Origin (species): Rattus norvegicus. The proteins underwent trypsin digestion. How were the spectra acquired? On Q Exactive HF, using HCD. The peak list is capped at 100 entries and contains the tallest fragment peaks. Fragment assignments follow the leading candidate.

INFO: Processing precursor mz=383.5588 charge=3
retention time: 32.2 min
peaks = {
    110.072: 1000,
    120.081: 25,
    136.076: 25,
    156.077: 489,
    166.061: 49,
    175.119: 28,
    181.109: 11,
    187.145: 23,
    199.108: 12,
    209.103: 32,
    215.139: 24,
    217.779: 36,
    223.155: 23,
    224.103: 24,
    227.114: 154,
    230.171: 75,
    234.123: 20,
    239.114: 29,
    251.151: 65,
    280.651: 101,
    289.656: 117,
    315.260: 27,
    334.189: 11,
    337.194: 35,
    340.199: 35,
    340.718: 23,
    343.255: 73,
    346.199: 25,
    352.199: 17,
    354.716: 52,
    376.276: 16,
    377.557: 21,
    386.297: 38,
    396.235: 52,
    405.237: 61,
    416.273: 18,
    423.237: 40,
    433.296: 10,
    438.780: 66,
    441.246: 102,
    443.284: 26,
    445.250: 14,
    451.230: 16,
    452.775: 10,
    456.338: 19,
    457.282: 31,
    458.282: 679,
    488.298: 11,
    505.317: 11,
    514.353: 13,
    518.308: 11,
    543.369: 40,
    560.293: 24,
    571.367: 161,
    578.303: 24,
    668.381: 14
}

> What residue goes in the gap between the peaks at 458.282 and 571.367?
They sit 113.085 apart, and that matches leucine or isoleucine (L/I) (residue mass 113.084).

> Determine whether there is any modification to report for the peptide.
Yes. The peptide carries the following: a TMT 6/10/11-plex tag on the N-terminus.

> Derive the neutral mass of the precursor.
1147.655 Da, where the mass equals 3 times (m/z − 1.00728).

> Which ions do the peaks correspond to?
y1 +H at 156.08 | y2 +A at 227.11 | y3 +L at 340.20 | y4 +T at 441.25 | y5 +H at 578.30 | y5^2+ at 289.66 | y6^2+ +I at 346.20 | b1 +[TMT6plex]-L at 343.26 | b2 +D at 458.28 | b3 +I at 571.37 | b4^2+ +H at 354.72 | b5^2+ +T at 405.24 | y2-H2O at 209.10 | y4-H2O at 423.24 | y5-H2O at 560.29 | y5-H2O^2+ at 280.65 | y6-H2O^2+ at 337.19 | b5-H2O^2+ at 396.24 | b6-H2O^2+ at 452.78 | b7-H2O^2+ at 488.30 | a1 at 315.26 | a3 at 543.37 | parent-H2O^3+ at 377.56 | int. TL-CO at 187.15 | int. TL at 215.14 | int. IH-CO at 223.16 | int. HT at 239.11 | int. IH at 251.15 | int. IHT-H2O at 334.19 | int. IHT at 352.20 | imm(H) at 110.07 | tag ion at 230.17

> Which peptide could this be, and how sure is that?
[TMT6plex]-LDIHTLAH, high

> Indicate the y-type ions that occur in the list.
y1, y2, y3, y4, y5 and y6.

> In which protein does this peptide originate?
GTPase activating protein and VPS9 domains 1 (Gapvd1, A0A8I5Y674), residues 4 to 11.

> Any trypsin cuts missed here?
There are none.

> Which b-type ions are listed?
b1, b2, b3, b4 and b5.